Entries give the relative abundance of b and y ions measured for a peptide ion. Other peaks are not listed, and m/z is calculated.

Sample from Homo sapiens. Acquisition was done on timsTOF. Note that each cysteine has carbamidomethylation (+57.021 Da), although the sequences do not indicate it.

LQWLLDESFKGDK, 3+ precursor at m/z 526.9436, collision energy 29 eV
```
242.150/375 <b2+>
262.140/442 <y2+>
319.161/303 <y3+>
341.182/504 <y6++>
428.229/428 <b3+>
447.256/754 <y4+>
463.217/744 <y8++>
519.759/380 <y9++>
541.313/298 <b4+>
576.301/591 <y10++>
594.325/269 <y5+>
654.397/298 <b5+>
659.346/668 <b11++>
669.340/461 <y11++>
681.357/389 <y6+>
733.370/221 <y12++>
810.399/211 <y7+>
925.426/999 <y8+>
1038.510/418 <y9+>
1151.594/149 <y10+>
1317.684/139 <b11+>
```

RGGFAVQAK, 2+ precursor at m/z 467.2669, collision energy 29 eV
```
218.150/950 <y2+>
346.208/462 <y3+>
418.220/635 <b4+>
445.277/709 <y4+>
489.257/999 <b5+>
588.325/789 <b6+>
716.384/826 <b7+>
777.425/629 <y8+>
787.421/345 <b8+>
```

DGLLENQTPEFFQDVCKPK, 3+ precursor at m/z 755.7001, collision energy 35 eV
```
244.166/48 <y2+>
286.140/562 <b3+>
316.183/58 <y5++>
372.261/57 <y3+>
373.697/49 <y6++>
399.224/407 <b4+>
437.726/53 <y7++>
511.260/41 <y8++>
528.266/108 <b5+>
532.291/155 <y4+>
584.795/111 <y9++>
631.360/141 <y5+>
642.309/75 <b6+>
649.316/31 <y10++>
697.842/454 <y11++>
746.387/27 <y6+>
748.366/466 <y12++>
770.368/35 <b7+>
812.395/120 <y13++>
869.417/573 <y14++>
871.416/101 <b8+>
874.445/190 <y7+>
933.938/999 <y15++>
990.480/329 <y16++>
1011.467/17 <b17++>
1021.514/76 <y8+>
1047.022/33 <y17++>
1075.533/26 <y18++>
1097.511/53 <b10+>
1168.582/70 <y9+>
1244.579/29 <b11+>
1297.625/15 <y10+>
1391.648/27 <b12+>
1394.677/76 <y11+>
1495.725/25 <y12+>
```

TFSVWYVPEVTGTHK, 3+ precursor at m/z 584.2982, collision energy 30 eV
```
249.123/29 <b2+>
284.172/39 <y2+>
321.682/56 <y6++>
336.155/76 <b3+>
385.219/29 <y3+>
434.730/362 <y8++>
435.224/86 <b4+>
442.241/67 <y4+>
484.264/67 <y9++>
543.289/234 <y5+>
565.796/24 <y10++>
621.303/103 <b5+>
642.357/176 <y6+>
658.835/71 <y11++>
708.370/33 <y12++>
751.886/33 <y13++>
771.400/170 <y7+>
784.366/61 <b6+>
825.420/28 <y14++>
868.452/999 <y8+>
883.435/54 <b7+>
967.521/129 <y9+>
980.488/12 <b8+>
1109.530/12 <b9+>
1130.584/41 <y10+>
1316.663/40 <y11+>
```

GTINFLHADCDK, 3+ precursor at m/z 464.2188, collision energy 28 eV
```
429.692/828 <y7++>
503.227/609 <y8++>
537.197/150 <y4+>
560.248/379 <y9++>
608.234/908 <y5+>
616.790/999 <y10++>
745.293/182 <y6+>
858.377/208 <y7+>
```

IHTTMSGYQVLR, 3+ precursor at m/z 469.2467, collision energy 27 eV
```
251.150/355 <b2+>
288.203/313 <y2+>
387.271/981 <y3+>
453.246/536 <b4+>
510.234/505 <b9++>
515.330/897 <y4+>
584.286/788 <b5+>
671.318/512 <b6+>
678.393/403 <y5+>
728.340/620 <b7+>
735.415/415 <y6+>
822.447/999 <y7+>
891.403/223 <b8+>
1019.461/518 <b9+>
```

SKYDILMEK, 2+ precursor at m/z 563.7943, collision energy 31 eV
```
379.198/500 <b3+>
407.196/551 <y3+>
520.280/617 <y4+>
607.309/521 <b5+>
633.364/338 <y5+>
720.393/287 <b6+>
748.391/654 <y6+>
851.433/455 <b7+>
911.454/999 <y7+>
980.476/367 <b8+>
```

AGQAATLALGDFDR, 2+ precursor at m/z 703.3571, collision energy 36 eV
```
328.162/370 <b4+>
437.214/422 <y3+>
500.246/792 <b6+>
552.241/644 <y4+>
609.263/999 <y5+>
684.367/207 <b8+>
722.347/481 <y6+>
793.384/355 <y7+>
906.468/666 <y8+>
1007.516/592 <y9+>
1078.553/496 <y10+>
1149.590/481 <y11+>
```

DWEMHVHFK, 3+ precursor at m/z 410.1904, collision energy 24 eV
```
294.181/236 <y2+>
302.114/366 <b2+>
334.187/539 <y5++>
399.708/405 <y6++>
431.240/724 <y3+>
464.229/999 <y7++>
530.309/810 <y4+>
541.729/511 <b8++>
557.269/712 <y8++>
667.367/834 <y5+>
699.255/153 <b5+>
798.324/334 <b6+>
798.408/224 <y6+>
927.451/228 <y7+>
```

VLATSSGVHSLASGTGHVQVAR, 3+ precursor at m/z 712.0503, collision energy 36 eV
```
213.160/410 <b2+>
246.156/209 <y2+>
284.197/104 <b3+>
345.224/491 <y3+>
383.720/148 <y7++>
385.245/165 <b4+>
434.243/350 <y8++>
462.754/754 <y9++>
473.283/182 <y4+>
506.270/430 <y10++>
526.790/407 <b11++>
541.789/293 <y11++>
572.352/642 <y5+>
598.331/104 <y12++>
616.330/148 <b7+>
634.336/175 <b14++>
641.847/390 <y13++>
709.410/141 <y6+>
710.376/303 <y14++>
713.370/965 <b16++>
715.398/219 <b8+>
766.432/178 <y7+>
788.421/447 <y16++>
831.434/310 <b18++>
831.937/330 <y17++>
867.480/343 <y8+>
875.453/219 <y18++>
895.463/209 <b19++>
924.501/124 <y9+>
925.977/639 <y19++>
939.489/282 <b10+>
944.997/326 <b20++>
961.496/999 <y20++>
1011.533/232 <y10+>
1018.038/296 <y21++>
1082.570/145 <y11+>
1123.611/148 <b12+>
1195.654/131 <y12+>
1210.643/124 <b13+>
1267.664/182 <b14+>
1282.686/161 <y13+>
1419.745/178 <y14+>
```

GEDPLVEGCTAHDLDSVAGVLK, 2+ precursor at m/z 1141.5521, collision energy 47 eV
```
611.304/880 <b6+>
740.346/595 <b7+>
788.451/428 <y8+>
957.398/452 <b9+>
1609.680/999 <b15+>
```

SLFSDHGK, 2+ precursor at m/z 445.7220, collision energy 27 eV
```
201.123/117 <b2+>
204.134/94 <y2+>
341.193/309 <y3+>
348.192/58 <b3+>
435.224/28 <b4+>
456.220/29 <y4+>
543.252/566 <y5+>
550.251/62 <b5+>
687.310/31 <b6+>
690.321/999 <y6+>
744.331/52 <b7+>
803.405/49 <y7+>
```